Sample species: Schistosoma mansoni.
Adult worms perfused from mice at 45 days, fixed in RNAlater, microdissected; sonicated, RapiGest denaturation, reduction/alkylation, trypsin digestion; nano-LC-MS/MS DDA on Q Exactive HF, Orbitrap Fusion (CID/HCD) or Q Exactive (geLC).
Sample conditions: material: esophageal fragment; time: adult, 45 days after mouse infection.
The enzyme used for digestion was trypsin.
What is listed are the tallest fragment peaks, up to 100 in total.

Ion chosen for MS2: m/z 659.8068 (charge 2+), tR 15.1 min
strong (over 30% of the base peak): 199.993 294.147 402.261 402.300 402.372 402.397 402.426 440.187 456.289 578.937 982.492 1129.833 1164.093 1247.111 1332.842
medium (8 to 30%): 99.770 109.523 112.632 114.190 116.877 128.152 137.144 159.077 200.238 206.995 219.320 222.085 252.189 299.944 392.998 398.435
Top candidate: TGNNATTLHDM(+15.99)K
Probability: 0.60
Assignments: 159.077 (b2); 294.147 (y2); 440.187 (b5-18); 982.492 (y9-64)